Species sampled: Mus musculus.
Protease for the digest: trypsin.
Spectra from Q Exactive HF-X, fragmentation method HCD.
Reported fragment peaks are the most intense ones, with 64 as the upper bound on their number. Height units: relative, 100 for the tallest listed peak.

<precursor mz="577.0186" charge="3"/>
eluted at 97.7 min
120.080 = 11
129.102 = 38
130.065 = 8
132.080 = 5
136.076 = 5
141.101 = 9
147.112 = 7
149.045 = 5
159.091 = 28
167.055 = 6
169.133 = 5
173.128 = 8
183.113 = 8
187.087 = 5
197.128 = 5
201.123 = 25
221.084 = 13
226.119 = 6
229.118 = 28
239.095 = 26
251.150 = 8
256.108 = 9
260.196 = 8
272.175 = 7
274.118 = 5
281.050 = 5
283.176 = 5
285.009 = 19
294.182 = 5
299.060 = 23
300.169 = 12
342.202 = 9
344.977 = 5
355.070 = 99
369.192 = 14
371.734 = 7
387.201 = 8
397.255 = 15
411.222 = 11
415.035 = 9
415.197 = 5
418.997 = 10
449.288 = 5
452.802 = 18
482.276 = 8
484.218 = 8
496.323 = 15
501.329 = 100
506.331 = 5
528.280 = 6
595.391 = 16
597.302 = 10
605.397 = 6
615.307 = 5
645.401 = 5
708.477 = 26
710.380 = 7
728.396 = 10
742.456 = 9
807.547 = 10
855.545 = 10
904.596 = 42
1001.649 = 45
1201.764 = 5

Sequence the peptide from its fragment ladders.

Precursor at m/z 577.0186 and 3+, hence neutral mass 1728.034 Da.

From a start of water plus a proton (19.018), the y ions read from the C-terminal end:
y1 147.112: +128.094 = K
y2 260.196: +113.084 = L/I
y3 397.255: +137.059 = H
y4 496.323: +99.068 = V
y5 595.391: +99.068 = V
y6 708.477: +113.086 = L/I
y7 807.547: +99.070 = V
y8 904.596: +97.049 = P
y9 1001.649: +97.053 = P
y11 1201.764: +200.115 = a gap that fits L/I + S, or T + V (order open)
Delta mass, final y ion to intact peptide (MH+): 527.28 = a gap that this step does not resolve

b ladder (N-terminus first), start = proton (1.007):
b2 229.118: +228.111 = a gap that fits D + L/I, or E + V, or M + P (order open)
b3 342.202: +113.084 = L/I
b4 528.280: +186.078 = W
b5 615.307: +87.027 = S
b6 728.396: +113.089 = L/I

What the steps support is <gap 228.111>LWSLPPVLVVHLK; they leave the rest open. Each L may be isoleucine.

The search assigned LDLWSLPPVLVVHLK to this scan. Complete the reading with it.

228.111 = LD (calculated 228.111)
Whole peptide: calculated 1728.034 Da, measured 1728.034.

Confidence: 99%
Annotated peaks:
147.112  y1
260.196  y2
397.255  y3
496.323  y4
595.391  y5
708.477  y6
807.547  y7
904.596  y8
452.802  y8 2+
1001.649  y9
501.329  y9 2+
1201.764  y11
229.118  b2
342.202  b3
528.280  b4
615.307  b5
728.396  b6
129.102  y1-H2O
742.456  y13-NH3 2+
597.302  b5-H2O
710.380  b6-H2O
201.123  a2
169.133  int(PV-CO)
197.128  int(PV)
251.150  int(HL)
256.108  int(WS-H2O)
272.175  int(LW-CO)
274.118  int(WS)
294.182  int(PPV)
300.169  int(LW)
369.192  int(LWS-H2O)
387.201  int(LWS)
415.197  int(DLW)
449.288  int(LVVH)
506.331  int(PPVLV)
605.397  int(PPVLVV)
159.091  W immonium